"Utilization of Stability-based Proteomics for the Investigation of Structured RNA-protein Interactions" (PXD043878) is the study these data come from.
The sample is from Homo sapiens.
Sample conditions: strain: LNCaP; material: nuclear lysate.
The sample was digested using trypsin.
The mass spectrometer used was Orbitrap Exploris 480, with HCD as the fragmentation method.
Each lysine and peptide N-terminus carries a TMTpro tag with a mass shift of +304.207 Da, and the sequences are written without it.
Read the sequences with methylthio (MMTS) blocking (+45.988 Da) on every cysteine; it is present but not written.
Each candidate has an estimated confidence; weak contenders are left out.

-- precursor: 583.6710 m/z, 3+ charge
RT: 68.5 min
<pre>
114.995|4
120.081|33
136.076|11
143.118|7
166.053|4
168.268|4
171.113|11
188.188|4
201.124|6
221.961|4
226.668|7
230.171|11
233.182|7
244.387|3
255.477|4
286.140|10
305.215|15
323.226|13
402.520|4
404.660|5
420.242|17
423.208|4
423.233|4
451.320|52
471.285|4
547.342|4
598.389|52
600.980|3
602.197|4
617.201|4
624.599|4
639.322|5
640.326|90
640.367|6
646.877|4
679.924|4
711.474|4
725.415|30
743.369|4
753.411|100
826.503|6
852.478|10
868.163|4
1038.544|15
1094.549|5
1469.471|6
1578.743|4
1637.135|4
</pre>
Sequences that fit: {"DYGIVADLFK": "99%"}
Monoisotopic mass: 1748.0006 Da
Error: -5.4 ppm
Explained intensity: 75%
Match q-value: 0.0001
From protein: Electron transfer flavoprotein subunit alpha, mitochondrial (ETFA, P13804)
Protein's organism: Homo sapiens
Specificity: one end was not made by the enzyme
Labelled peaks: 753.411 (b4) | 640.326 (b3) | 451.320 (y1) | 598.389 (y2) | 120.081 (Imm-F) | 725.415 (a4) | 420.242 (b1) | 1038.544 (b7) | 305.215 (intact tag) | 136.076 (Imm-Y) | 171.113 (int(GI)) | 852.478 (b5) | 286.140 (int(VAD)) | 143.118 (int(GI-CO)) | 826.503 (y4) | 711.474 (y3)